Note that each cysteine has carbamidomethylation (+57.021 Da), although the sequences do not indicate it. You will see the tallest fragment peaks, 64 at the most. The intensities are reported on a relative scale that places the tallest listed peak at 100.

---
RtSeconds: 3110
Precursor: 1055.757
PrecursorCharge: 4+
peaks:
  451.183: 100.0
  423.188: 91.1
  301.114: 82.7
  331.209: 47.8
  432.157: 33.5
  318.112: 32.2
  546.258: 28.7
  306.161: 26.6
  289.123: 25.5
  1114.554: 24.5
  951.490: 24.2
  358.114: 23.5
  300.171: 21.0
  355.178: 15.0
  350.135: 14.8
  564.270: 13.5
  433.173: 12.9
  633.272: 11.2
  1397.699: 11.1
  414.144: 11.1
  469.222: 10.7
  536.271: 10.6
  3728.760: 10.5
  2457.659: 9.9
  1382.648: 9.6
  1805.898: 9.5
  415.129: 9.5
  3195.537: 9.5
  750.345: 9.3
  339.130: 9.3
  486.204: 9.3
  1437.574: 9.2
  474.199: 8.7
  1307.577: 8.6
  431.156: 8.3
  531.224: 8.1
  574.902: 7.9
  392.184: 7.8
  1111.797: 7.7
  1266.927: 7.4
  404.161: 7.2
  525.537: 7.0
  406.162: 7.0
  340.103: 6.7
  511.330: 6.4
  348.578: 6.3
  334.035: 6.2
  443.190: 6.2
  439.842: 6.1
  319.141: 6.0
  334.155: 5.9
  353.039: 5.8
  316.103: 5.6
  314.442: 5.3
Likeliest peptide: TADYIWFNGEMVPWANANVHVLTHAMHYGTSVFEGVR, 60%
Peaks accounted for:
| m/z | ion |
|---|---|
| 451.183 | b(4) |
| 423.188 | a(4) |
| 301.114 | internal NGE |
| 331.209 | y(3) |
| 432.157 | internal NGEM |
| 318.112 | internal GEM |
| 546.258 | b(5)-H2O |
| 1114.554 | y(10) |
| 951.490 | y(9) |
| 355.178 | internal PWA |
| 350.135 | internal ADY |
| 564.270 | b(5) |
| 433.173 | b(4)-H2O |
| 469.222 | internal PWAN |
| 536.271 | a(5) |
| 1382.648 | y(12) |
| 750.345 | b(6) |
| 392.184 | internal DYI |
| 319.141 | internal FNG |

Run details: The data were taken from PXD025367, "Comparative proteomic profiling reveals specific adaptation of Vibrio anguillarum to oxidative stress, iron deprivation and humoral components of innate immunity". The sample analysed here came from Vibrio anguillarum. The study examines how the fish pathogen Vibrio anguillarum adapts its proteome to conditions mimicking vibriosis: growth phase, oxidative stress, iron limitation and exposure to salmon serum (complement). Cell pellets and secretomes were profiled by label-free proteomics. Protease: trypsin. Acquisition details: instrument Q Exactive, fragmentation HCD.